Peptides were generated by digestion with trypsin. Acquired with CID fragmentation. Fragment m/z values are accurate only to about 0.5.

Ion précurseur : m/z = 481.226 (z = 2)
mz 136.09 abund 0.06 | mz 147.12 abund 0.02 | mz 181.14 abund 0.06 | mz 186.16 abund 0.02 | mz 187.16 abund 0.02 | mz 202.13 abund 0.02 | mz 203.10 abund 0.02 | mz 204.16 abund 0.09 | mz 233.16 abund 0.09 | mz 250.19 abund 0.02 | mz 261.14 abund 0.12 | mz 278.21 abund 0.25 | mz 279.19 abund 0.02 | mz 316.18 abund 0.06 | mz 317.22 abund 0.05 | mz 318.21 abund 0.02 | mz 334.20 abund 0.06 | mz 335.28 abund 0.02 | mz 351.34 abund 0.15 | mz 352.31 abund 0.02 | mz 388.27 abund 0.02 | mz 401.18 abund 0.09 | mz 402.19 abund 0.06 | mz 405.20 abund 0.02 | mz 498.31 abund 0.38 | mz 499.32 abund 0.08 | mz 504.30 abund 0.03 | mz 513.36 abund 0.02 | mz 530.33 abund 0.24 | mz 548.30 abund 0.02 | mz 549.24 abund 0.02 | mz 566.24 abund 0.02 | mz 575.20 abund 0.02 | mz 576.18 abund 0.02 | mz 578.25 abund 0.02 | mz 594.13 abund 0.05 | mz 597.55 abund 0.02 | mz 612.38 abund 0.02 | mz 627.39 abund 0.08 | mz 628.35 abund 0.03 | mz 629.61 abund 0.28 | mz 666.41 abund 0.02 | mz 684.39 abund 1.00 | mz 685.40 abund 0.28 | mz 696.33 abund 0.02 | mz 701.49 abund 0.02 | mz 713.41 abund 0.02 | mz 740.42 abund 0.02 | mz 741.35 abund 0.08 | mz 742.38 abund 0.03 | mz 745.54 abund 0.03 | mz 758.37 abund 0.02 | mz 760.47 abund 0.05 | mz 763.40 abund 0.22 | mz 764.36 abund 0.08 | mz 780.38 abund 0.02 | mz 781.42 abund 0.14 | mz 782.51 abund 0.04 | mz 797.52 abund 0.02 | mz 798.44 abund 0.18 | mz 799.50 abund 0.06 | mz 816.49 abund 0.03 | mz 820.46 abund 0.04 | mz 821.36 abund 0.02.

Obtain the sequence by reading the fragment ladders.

For the precursor at m/z 481.226 in charge state 2+, the neutral mass is 960.437 Da.

y ladder, starting at 19.018 for water plus a proton, read from the C-terminus:
y1 147.12: +128.10 = K/Q
y2 204.16: +57.04 = G
y3 351.34: +147.18 = F
y4 498.31: +146.97 = F
y5 627.39: +129.08 = E
y6 684.39: +57.00 = G
y7 798.44: +114.05 = N
Difference between MH+ and the last y ion: 163.00 = Y

b series read N-terminus first; origin at a proton (1.007):
b2 278.21: +277.20 = a gap, perhaps N + Y
b? 758.37: +480.16 = a stretch of undetermined residues
Remaining mass between the last b ion and MH+ - H2O: 185.06 = a gap, perhaps A + N, or G + K/Q

The assignment is YNGEFFGK, and calculation gives its mass as 960.434 Da. Note that the steps do not separate K from Q.

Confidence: 99%
Peak identities:
684.39,y6
498.31,y4
685.40,y6 iso1
278.21,b2
798.44,y7
351.34,y3
781.42,y7-NH3
261.14,b2-NH3
204.16,y2
499.32,y4 iso1
627.39,y5
741.35,b6-NH3
799.50,y7 iso1
782.51,y7-NH3 iso1
742.38,b6-NH3 iso1
628.35,y5 iso1
758.37,b6
352.31,y3 iso1
147.12,y1
250.19,a2